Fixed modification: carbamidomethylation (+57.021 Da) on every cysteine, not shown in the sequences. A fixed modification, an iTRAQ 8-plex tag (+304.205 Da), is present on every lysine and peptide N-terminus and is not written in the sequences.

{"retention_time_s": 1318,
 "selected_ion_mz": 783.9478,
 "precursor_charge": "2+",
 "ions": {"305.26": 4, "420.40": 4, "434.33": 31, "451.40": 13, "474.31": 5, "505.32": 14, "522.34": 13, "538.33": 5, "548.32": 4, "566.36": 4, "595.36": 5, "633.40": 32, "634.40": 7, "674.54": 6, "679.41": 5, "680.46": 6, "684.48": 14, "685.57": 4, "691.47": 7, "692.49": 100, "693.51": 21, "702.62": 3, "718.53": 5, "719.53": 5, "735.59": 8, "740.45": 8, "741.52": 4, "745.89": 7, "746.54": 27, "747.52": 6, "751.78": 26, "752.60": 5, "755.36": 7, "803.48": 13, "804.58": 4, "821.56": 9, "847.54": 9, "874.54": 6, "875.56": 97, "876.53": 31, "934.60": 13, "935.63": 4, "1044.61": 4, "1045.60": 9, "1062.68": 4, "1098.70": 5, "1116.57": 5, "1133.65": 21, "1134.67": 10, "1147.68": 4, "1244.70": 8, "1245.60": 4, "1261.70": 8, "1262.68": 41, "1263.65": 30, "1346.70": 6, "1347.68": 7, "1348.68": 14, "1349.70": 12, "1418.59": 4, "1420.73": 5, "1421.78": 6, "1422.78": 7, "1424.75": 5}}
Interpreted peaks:
451.40 y1 +K
538.33 y2 +S
595.36 y3 +G
692.49 y4 +P
821.56 y5 +E
934.60 y6 +L
1062.68 y7 +Q
1133.65 y8 +A
434.33 b1 +E
505.32 b2 +A
633.40 b3 +Q
746.54 b4 +L
875.56 b5 +E
1116.57 b8 +PGS
674.54 y4-H2O
803.48 y5-H2O
1044.61 y7-H2O
1045.60 y7-NH3
1098.70 b8-H2O
718.53 a4
847.54 a5
634.40 b3 isotope
693.51 y4 isotope
747.52 b4 isotope
876.53 b5 isotope
935.63 y6 isotope
1134.67 y8 isotope
Potential peptides:
* EAQLEPGSK [high, 99%]
Modified residues: only the fixed ones; Molecular formula: C54[13C]14H115N17[15N]2O22; Monoisotopic mass: 1565.8874 Da; Precursor mass error: -4.1 ppm; Cleavages seen: 8 of 8; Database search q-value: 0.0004

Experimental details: Organism: Rattus rattus. The sample: material: INS-1E insulinoma cells; strain: INS-1E. Protein digestion was performed with trypsin. MS instrument: LTQ Orbitrap Velos | fragmentation: CID. Fragment masses are of low resolution, good to about 0.5 m/z.